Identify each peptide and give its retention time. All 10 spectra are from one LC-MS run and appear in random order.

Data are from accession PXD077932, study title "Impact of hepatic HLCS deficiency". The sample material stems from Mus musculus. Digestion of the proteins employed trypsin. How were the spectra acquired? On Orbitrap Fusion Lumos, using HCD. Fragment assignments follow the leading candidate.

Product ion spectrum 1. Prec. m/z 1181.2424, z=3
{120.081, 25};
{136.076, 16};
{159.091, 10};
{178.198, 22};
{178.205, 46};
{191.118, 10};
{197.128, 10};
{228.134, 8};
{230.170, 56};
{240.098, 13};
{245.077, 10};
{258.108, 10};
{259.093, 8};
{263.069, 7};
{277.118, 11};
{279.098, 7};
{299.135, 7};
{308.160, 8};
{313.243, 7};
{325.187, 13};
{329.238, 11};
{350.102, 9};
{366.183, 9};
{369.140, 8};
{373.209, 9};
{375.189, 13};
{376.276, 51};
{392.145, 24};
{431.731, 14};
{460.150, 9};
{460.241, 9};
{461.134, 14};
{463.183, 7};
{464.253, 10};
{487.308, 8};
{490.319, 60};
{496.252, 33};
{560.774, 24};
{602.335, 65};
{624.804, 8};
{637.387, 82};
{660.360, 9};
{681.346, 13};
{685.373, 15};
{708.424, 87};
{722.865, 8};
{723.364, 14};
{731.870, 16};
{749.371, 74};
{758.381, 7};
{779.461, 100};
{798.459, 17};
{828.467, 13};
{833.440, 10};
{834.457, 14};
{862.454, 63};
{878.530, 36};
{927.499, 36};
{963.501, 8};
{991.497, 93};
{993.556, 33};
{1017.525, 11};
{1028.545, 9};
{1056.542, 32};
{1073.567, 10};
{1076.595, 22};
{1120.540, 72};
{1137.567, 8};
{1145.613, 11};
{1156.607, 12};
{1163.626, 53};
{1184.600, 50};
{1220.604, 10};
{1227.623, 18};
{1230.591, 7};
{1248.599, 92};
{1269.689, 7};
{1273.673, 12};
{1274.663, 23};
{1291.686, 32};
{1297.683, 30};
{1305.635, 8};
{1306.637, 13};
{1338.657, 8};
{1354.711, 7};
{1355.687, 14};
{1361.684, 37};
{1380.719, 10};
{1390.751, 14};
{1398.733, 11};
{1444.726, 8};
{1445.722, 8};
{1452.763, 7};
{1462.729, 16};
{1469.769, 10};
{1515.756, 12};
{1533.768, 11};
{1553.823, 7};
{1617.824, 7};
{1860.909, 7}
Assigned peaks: 120.08: immonium F, 136.08: immonium Y, 228.13: internal-VQ, 230.17: intact tag, 240.10: internal-EQ-H2O, 245.08: internal-ED, 258.11: internal-EQ, 259.09: internal-EE, 263.07: internal-DM(ox), 277.12: internal-FE, 279.10: internal-DY, 329.24: b1, 350.10: internal-SM(ox)D, 376.28: y1, 392.15: internal-FED, 463.18: internal-AFED, 487.31: b3, 490.32: y2, 602.34: b4, 637.39: y3, 685.37: b5-CH4SO, 708.42: y4, 749.37: b5, 779.46: y5, 798.46: b6-CH4SO, 834.46: a6, 862.45: b6, 878.53: y6, 927.50: b7-CH4SO, 963.50: a7, 991.50: b7, 993.56: y7, 1056.54: b8-CH4SO, 1076.60: y8-CH4SO, 1120.54: b8, 1163.63: y9-CH4SO, 1184.60: b9-CH4SO, 1220.60: a9, 1227.62: y9, 1230.59: b9-H2O, 1248.60: b9, 1291.69: y10-CH4SO, 1297.68: b10-CH4SO, 1338.66: y10-NH3, 1355.69: y10, 1361.68: b10, 1390.75: y11-CH4SO, 1398.73: b11-CH4SO, 1444.73: b11-H2O, 1445.72: b11-H2O 13C, 1462.73: b11, 1469.77: b12-CH4SO, 1515.76: b12-H2O, 1533.77: b12, 1553.82: y12-CH4SO, 1617.82: y12, 1860.91: b15-CH4SO
Rank 1: (tmt)-VGTDM(ox)LEEQITAFEDYVQSM(ox)DVAAFNK(tmt) (0.99)
RT: 78.1 min

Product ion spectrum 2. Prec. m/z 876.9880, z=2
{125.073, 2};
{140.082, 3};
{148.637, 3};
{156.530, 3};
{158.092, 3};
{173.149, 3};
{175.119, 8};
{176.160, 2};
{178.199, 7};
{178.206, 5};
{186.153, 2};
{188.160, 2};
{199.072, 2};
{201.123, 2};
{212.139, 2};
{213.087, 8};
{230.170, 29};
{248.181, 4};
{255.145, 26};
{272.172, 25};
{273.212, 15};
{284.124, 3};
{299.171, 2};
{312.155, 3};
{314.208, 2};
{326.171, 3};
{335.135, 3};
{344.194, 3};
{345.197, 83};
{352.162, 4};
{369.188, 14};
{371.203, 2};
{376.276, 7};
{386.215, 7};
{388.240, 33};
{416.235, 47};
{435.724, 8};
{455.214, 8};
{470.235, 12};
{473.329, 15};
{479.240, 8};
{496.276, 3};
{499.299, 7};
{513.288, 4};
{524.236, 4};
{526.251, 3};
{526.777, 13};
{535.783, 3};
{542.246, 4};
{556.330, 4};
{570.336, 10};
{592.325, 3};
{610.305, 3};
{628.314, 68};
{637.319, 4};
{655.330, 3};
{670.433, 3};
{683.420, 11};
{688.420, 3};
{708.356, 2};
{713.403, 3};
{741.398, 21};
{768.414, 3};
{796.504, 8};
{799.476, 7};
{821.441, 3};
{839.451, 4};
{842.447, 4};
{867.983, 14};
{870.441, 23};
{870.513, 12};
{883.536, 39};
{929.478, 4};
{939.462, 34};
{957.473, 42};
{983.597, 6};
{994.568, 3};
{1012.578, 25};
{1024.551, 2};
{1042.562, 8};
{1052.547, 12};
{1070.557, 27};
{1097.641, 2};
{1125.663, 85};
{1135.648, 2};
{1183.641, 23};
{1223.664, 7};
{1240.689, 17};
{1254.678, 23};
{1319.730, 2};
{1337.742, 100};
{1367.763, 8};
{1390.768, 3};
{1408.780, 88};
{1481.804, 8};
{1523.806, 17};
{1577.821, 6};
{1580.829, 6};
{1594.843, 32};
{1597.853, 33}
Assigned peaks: 158.09: y1-NH3, 175.12: y1, 201.12: internal-SI, 213.09: internal-PD, 230.17: intact tag, 255.15: y2-NH3, 272.17: y2, 284.12: internal-APD, 299.17: internal-ALN, 314.21: internal-SIL, 326.17: internal-PDI, 345.20: b1, 369.19: y3-NH3, 386.22: y3, 388.24: a2, 416.24: b2, 455.21: internal-PDIE, 499.30: y4, 513.29: b3, 542.25: internal-PDIES, 570.34: y5, 610.31: b4-H2O, 628.31: b4, 655.33: internal-PDIESI, 683.42: y6, 713.40: a5, 741.40: b5, 796.50: y7, 842.45: a6, 867.98: prec-H2O^2+, 870.44: b6, 883.54: y8, 929.48: a7, 939.46: b7-H2O, 957.47: b7, 994.57: y9-H2O, 1012.58: y9, 1042.56: a8, 1052.55: b8-H2O, 1070.56: b8, 1125.66: y10, 1183.64: b9, 1223.66: y11-NH3, 1240.69: y11, 1254.68: b10, 1319.73: y12-H2O, 1337.74: y12, 1367.76: b11, 1390.77: y13-H2O, 1408.78: y13, 1481.80: b12
Rank 1: (tmt)-DAPDIESILALNPR (0.99)
RT: 60.9 min

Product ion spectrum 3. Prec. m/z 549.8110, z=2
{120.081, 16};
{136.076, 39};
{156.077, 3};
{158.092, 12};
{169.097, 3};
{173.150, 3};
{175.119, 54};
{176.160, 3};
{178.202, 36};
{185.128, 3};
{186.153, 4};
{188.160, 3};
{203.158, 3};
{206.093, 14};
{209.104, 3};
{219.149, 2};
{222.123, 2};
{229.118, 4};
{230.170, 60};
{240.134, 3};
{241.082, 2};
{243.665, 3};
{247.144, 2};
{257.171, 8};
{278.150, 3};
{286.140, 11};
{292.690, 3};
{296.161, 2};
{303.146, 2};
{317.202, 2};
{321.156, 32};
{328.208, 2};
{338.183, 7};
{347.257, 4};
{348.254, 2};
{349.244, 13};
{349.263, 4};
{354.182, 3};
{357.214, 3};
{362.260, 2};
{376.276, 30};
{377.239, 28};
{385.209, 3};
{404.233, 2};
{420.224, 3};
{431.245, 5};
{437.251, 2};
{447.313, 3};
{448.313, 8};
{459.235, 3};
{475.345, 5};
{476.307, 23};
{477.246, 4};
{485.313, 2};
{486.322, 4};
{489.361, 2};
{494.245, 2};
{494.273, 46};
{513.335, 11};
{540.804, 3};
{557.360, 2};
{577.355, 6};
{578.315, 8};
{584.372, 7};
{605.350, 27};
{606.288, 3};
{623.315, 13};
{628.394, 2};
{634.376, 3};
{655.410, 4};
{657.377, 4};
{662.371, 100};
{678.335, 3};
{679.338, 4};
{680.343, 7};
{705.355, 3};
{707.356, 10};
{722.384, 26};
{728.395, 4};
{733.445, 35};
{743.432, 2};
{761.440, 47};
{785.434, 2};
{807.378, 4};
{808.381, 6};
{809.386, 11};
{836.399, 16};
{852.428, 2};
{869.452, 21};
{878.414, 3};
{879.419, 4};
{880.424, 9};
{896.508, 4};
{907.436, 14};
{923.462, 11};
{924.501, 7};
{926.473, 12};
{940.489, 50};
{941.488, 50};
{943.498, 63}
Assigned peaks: 120.08: immonium F, 136.08: immonium Y, 158.09: y1-NH3, 175.12: y1, 229.12: internal-VE, 230.17: intact tag, 286.14: internal-VEG, 321.16: y2-NH3, 338.18: y2, 349.24: a1, 377.24: b1, 385.21: internal-VEGV, 420.22: y3-NH3, 437.25: y3, 448.31: a2, 476.31: b2, 477.25: y4-NH3, 494.27: y4, 540.80: prec-H2O^2+, 577.36: a3, 605.35: b3, 606.29: y5-NH3, 623.32: y5, 634.38: a4, 662.37: b4, 705.36: y6-NH3, 722.38: y6, 733.45: a5, 743.43: b5-H2O, 761.44: b5, 896.51: a6, 924.50: b6
Rank 1: (tmt)-FVEGVYR (0.99)
RT: 35.6 min

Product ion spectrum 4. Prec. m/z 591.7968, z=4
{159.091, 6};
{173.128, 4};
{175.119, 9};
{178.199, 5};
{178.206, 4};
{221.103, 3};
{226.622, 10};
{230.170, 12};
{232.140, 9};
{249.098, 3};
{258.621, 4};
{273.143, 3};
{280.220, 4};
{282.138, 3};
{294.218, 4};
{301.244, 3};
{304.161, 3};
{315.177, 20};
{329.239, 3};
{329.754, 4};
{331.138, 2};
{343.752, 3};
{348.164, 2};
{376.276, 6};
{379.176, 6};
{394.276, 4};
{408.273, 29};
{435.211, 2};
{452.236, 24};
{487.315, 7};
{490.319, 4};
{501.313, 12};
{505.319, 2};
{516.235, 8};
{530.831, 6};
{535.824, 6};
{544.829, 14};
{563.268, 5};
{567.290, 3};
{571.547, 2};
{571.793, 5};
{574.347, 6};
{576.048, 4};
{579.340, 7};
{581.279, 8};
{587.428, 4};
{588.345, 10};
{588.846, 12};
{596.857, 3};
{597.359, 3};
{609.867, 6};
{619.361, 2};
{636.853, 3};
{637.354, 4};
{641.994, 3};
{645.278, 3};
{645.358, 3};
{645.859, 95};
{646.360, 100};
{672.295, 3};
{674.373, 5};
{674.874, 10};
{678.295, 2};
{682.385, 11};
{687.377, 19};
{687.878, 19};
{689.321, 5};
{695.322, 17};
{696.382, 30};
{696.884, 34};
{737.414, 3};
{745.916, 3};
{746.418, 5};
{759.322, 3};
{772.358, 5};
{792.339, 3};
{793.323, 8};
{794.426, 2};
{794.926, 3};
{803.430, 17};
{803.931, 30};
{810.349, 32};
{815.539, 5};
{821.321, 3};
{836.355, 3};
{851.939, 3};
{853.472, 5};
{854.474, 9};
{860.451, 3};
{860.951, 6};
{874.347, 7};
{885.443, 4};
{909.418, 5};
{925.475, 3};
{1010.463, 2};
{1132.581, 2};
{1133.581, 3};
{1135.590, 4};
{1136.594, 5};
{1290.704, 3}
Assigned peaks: 159.09: immonium W, 175.12: y1, 226.62: y4-CH4SO^2+, 230.17: intact tag, 232.14: y2, 258.62: y4^2+, 294.22: b1^2+, 315.18: y3-CH4SO, 343.75: b2^2+, 379.18: y3, 408.27: b3^2+, 452.24: y4-CH4SO, 501.31: b4^2+, 516.24: y4, 535.82: b5-H2O^2+, 544.83: b5^2+, 579.34: b6-H2O^2+, 581.28: y5-CH4SO, 587.43: b1, 588.35: b6^2+, 588.85: b6^2+ 13C, 636.85: b7-H2O^2+, 637.35: b7-H2O^2+ 13C, 645.28: y5, 645.86: b7^2+, 646.36: b7^2+ 13C, 687.38: b8-H2O^2+, 687.88: b8-H2O^2+ 13C, 695.32: y6-CH4SO, 696.38: b8^2+, 696.88: b8^2+ 13C, 745.92: b9^2+, 746.42: b9^2+ 13C, 759.32: y6, 794.43: b10-H2O^2+, 794.93: b10-H2O^2+ 13C, 803.43: b10^2+, 803.93: b10^2+ 13C, 810.35: y7-CH4SO, 815.54: b3, 851.94: b11-NH3^2+, 860.45: b11^2+, 860.95: b11^2+ 13C, 874.35: y7, 909.42: y8-CH4SO, 1010.46: y9-CH4SO, 1290.70: b7
Rank 1: (tmt)-K(tmt)VEWSSDTVDNEHM(ox)GR (0.99)
RT: 26.8 min

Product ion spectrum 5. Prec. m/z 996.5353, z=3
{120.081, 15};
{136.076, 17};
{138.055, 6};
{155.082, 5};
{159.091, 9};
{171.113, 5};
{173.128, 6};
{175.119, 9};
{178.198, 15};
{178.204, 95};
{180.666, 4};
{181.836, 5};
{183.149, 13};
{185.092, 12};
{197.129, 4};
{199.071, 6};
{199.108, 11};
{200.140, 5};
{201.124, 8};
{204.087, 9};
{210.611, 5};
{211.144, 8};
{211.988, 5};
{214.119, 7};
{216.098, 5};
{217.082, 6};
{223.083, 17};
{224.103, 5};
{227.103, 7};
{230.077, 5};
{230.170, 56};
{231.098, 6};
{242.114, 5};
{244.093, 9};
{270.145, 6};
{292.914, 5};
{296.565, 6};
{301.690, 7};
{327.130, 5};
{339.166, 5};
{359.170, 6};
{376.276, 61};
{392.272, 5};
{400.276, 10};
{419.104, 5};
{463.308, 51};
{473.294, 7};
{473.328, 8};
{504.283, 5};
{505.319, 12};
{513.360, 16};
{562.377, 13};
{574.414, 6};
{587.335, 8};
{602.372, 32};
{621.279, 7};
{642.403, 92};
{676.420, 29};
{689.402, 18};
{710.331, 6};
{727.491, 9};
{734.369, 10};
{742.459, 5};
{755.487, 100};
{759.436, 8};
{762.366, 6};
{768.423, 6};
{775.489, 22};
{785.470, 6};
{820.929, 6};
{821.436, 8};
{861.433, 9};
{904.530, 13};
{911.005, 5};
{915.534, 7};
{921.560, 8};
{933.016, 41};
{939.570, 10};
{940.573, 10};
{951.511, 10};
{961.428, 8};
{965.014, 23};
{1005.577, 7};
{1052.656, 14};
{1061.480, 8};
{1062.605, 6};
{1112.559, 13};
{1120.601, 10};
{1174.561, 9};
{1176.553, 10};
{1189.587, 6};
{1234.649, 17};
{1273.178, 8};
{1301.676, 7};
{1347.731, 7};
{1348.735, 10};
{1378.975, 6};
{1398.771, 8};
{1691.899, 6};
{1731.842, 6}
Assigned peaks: 230.17: intact tag, 376.28: y1, 400.28: b2, 463.31: y2, 513.36: b3, 562.38: y3, 642.40: b4, 676.42: y4, 727.49: a5, 755.49: b5, 775.49: y5, 904.53: y6, 921.56: b7-H2O, 939.57: b7, 940.57: b7 13C, 1005.58: y7, 1052.66: b8, 1120.60: y8, 1234.65: y9, 1347.73: y10, 1348.74: y10 13C
Rank 1: (tmt)-GLIEIPSLSEENEINDTEVNVSK(tmt) (0.99)
RT: 59.8 min

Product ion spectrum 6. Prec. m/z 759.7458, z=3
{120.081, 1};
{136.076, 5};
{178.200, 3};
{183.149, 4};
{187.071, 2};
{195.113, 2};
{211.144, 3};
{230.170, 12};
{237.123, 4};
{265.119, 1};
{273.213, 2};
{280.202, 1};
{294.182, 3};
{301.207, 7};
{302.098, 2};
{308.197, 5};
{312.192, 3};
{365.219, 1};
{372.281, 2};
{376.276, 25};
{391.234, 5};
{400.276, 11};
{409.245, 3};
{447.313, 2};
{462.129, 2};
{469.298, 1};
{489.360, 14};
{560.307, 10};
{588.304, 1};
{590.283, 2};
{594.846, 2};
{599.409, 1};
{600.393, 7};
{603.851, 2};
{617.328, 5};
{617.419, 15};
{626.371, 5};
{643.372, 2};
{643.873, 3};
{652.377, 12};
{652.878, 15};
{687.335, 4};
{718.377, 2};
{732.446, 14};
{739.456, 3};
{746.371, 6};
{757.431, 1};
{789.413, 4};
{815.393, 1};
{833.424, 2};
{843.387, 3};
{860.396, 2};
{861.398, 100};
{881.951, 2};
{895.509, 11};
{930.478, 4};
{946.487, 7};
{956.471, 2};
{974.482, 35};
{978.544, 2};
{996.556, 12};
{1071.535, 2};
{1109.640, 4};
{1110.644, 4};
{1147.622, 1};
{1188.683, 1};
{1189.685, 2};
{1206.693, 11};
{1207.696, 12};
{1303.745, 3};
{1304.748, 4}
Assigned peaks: 136.08: immonium Y, 183.15: internal-LP-CO, 187.07: internal-GE, 195.11: internal-PP, 211.14: internal-LP, 230.17: intact tag, 237.12: internal-TY-CO, 265.12: internal-TY, 273.21: a1, 294.18: internal-PLT-H2O, 301.21: b1, 302.10: internal-GED, 308.20: internal-LPP, 312.19: internal-PLT, 372.28: a2, 376.28: y1, 400.28: b2, 409.25: internal-PPLT, 462.13: internal-C(cam)GED, 489.36: y2, 560.31: b3, 590.28: internal-PLTYD, 594.85: y8-H2O^2+, 599.41: y3-H2O, 600.39: y3-NH3, 603.85: y8^2+, 617.33: b4, 617.42: y3, 643.37: y9-H2O^2+, 643.87: y9-H2O^2+ 13C, 652.38: y9^2+, 652.88: y9^2+ 13C, 687.34: internal-PPLTYD, 718.38: a5, 732.45: y4, 746.37: b5, 757.43: y11-H2O^2+, 843.39: b6-H2O, 861.40: b6, 895.51: y5, 930.48: y14-H2O^2+, 946.49: a7, 956.47: b7-H2O, 974.48: b7, 978.54: y6-H2O, 996.56: y6, 1071.54: b8, 1109.64: y7, 1110.64: y7 13C, 1188.68: y8-H2O, 1189.69: y8-H2O 13C, 1206.69: y8, 1207.70: y8 13C, 1303.75: y9, 1304.75: y9 13C
Rank 1: (tmt)-AVC(cam)GEDLPPLTYDQLK(tmt) (0.99)
RT: 53.2 min

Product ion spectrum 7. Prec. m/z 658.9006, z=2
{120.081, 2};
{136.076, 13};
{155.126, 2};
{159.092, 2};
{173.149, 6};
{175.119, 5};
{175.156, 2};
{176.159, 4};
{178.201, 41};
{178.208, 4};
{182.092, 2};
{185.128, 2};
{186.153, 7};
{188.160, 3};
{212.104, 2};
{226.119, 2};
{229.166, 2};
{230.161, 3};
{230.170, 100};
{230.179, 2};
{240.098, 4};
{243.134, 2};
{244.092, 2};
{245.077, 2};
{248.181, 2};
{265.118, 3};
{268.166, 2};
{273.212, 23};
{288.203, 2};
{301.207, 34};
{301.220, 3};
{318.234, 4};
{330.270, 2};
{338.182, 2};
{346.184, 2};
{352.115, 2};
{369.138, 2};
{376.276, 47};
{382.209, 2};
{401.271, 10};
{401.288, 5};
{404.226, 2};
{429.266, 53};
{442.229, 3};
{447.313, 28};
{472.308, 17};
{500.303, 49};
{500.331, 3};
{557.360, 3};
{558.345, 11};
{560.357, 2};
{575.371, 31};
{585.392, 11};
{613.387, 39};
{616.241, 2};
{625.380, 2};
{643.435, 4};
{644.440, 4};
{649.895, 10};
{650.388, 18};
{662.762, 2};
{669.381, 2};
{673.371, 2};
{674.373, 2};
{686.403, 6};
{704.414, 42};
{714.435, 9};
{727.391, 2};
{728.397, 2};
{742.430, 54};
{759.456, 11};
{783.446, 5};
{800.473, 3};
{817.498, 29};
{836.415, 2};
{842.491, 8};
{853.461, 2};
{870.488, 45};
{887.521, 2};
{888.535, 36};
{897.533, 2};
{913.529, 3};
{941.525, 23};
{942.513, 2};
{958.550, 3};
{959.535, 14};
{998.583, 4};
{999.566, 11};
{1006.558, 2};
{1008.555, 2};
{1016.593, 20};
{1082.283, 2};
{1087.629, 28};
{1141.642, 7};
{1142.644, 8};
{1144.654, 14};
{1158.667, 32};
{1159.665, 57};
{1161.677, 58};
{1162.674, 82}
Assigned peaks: 185.13: internal-AL, 230.17: intact tag, 243.13: internal-LE, 273.21: a1, 301.21: b1, 376.28: y1, 401.27: a2, 429.27: b2, 442.23: internal-QALE, 447.31: y2, 472.31: a3, 500.30: b3, 557.36: y3-H2O, 558.35: y3-NH3, 575.37: y3, 585.39: a4, 613.39: b4, 649.90: prec-H2O^2+, 650.39: prec-NH3^2+, 686.40: y4-H2O, 704.41: y4, 714.44: a5, 742.43: b5, 800.47: y5-NH3, 817.50: y5, 842.49: a6, 853.46: b6-NH3, 870.49: b6, 888.54: y6, 913.53: a7, 941.53: b7, 998.58: y7-H2O, 999.57: y7-NH3, 1016.59: y7
Rank 1: (tmt)-AQALEQAK(tmt) (0.99)
RT: 26.6 min

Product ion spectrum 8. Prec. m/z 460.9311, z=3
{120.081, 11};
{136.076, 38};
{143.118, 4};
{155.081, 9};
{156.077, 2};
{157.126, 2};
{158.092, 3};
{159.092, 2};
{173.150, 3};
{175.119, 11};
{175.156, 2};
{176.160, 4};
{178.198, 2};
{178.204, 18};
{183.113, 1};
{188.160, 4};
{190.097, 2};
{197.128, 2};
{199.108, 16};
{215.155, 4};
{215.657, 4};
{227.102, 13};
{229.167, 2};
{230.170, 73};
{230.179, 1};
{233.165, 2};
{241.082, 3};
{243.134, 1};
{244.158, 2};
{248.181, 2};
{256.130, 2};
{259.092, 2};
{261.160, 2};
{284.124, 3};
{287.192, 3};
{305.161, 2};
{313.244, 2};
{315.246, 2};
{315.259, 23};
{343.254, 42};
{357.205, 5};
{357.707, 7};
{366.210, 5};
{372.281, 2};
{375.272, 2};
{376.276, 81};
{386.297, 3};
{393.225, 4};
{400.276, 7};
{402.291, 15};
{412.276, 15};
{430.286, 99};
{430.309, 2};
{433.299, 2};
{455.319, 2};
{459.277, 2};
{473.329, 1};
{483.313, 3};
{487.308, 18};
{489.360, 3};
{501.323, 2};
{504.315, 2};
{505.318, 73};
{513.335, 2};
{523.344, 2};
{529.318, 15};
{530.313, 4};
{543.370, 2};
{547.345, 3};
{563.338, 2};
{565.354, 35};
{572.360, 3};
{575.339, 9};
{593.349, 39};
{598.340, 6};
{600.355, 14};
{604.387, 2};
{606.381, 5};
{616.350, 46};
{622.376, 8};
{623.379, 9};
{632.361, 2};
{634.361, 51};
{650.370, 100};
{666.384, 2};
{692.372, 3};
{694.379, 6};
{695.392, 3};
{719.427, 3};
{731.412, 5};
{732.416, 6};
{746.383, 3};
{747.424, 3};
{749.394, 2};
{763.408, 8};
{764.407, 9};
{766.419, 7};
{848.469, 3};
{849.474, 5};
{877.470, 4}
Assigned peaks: 136.08: immonium Y, 155.08: internal-GP, 199.11: internal-PE-CO, 227.10: internal-PE, 230.17: intact tag, 241.08: internal-EE-H2O, 244.16: y2-H2O^2+, 259.09: internal-EE, 284.12: internal-GPE, 315.26: a1, 343.25: b1, 357.21: y4-H2O^2+, 366.21: y4^2+, 376.28: y1, 402.29: a2, 412.28: b2-H2O, 430.29: b2, 487.31: y2-H2O, 505.32: y2, 565.35: a3, 575.34: b3-H2O, 593.35: b3, 616.35: y3-H2O, 622.38: a4, 632.36: b4-H2O, 634.36: y3, 650.37: b4, 719.43: a5, 731.41: y4, 747.42: b5
Rank 1: (tmt)-LSYGPEEK(tmt) (0.99)
RT: 31.9 min

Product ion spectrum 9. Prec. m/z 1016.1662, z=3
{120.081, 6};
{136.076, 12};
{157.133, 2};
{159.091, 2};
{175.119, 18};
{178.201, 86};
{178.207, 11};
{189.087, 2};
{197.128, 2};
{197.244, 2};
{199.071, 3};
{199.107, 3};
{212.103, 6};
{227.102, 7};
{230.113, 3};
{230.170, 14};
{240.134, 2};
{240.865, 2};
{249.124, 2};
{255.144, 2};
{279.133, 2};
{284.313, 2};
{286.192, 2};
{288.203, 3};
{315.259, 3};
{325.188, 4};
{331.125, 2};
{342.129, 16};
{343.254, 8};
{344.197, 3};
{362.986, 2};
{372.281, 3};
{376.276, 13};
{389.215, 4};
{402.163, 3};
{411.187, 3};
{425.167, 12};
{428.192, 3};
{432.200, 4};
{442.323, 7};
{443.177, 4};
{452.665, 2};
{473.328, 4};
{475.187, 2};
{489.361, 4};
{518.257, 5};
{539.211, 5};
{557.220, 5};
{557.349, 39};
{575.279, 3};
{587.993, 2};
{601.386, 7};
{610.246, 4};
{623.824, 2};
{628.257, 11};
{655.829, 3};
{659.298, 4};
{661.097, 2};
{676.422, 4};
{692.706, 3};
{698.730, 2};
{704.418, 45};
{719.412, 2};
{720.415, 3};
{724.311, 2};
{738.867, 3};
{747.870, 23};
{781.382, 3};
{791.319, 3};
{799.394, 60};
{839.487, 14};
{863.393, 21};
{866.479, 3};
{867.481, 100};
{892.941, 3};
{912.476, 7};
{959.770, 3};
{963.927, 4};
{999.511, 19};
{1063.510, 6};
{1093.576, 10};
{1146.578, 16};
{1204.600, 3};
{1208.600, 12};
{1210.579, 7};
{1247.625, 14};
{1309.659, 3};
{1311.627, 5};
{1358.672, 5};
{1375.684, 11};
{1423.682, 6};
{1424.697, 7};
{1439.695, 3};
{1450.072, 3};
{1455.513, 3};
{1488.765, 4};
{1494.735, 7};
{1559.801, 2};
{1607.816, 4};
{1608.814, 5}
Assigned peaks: 120.08: immonium F, 136.08: immonium Y, 175.12: y1, 230.17: intact tag, 315.26: a1, 331.13: internal-DTN, 342.13: internal-PED, 343.25: b1, 389.22: y3, 402.16: internal-DTNA, 432.20: y7^2+, 442.32: b2, 443.18: internal-PEDT, 475.19: internal-PTM(ox)E, 518.26: y4, 557.22: internal-PEDTN, 557.35: b3, 628.26: internal-PEDTNA, 676.42: a4, 704.42: b4, 799.39: y7-CH4SO, 839.49: a5, 863.39: y7, 867.48: b5, 912.48: y8-CH4SO, 999.51: y9-CH4SO, 1063.51: y9, 1093.58: b7, 1146.58: y10-CH4SO, 1208.60: b8, 1210.58: y10, 1247.63: y11-CH4SO, 1309.66: b9, 1311.63: y11, 1375.68: y12-CH4SO, 1423.68: b10, 1424.70: b10 13C, 1439.70: y12, 1488.77: y13-CH4SO, 1494.74: b11, 1559.80: y14-CH4SO, 1607.82: b12, 1608.81: b12 13C
Rank 1: (tmt)-IVDFYPEDTNALQTFSIPTM(ox)EVDR (0.99)
RT: 66.9 min

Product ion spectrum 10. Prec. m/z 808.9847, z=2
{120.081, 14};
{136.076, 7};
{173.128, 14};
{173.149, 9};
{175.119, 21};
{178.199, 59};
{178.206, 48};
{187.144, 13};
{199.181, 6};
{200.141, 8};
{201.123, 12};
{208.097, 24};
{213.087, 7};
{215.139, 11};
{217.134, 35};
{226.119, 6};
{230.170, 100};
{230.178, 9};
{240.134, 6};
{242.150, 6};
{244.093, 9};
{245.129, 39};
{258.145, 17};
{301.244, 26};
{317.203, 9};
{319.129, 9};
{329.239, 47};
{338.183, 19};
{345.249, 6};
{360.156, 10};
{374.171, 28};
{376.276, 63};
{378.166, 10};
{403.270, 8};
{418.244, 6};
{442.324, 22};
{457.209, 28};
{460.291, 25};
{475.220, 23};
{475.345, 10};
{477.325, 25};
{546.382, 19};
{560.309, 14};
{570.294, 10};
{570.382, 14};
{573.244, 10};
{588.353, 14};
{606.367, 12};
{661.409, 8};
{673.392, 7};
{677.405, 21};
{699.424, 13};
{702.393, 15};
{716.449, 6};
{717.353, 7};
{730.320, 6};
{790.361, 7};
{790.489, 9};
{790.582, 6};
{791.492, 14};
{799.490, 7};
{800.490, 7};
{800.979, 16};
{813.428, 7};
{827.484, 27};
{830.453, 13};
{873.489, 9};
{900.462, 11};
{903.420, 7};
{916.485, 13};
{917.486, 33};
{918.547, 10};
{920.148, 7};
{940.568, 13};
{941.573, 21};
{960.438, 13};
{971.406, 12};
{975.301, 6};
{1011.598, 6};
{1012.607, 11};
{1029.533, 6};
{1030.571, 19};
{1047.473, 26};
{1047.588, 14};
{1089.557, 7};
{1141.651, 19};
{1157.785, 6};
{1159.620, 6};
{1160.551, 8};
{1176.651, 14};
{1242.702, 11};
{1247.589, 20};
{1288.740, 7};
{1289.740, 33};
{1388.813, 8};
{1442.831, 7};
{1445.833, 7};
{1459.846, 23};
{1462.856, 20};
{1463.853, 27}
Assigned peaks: 230.17: intact tag, 301.24: a1, 329.24: b1, 376.28: y1, 442.32: b2, 477.33: y2, 570.38: b3, 588.35: y3-H2O, 606.37: y3, 677.41: y4, 699.42: b4, 790.49: y5, 799.49: a5, 800.49: a5 13C, 827.48: b5, 918.55: y6, 940.57: b6, 1011.60: b7, 1030.57: y7-NH3, 1047.59: y7, 1288.74: y9
Rank 1: (tmt)-VLQEQIAETK(tmt) (0.99)
RT: 37.5 min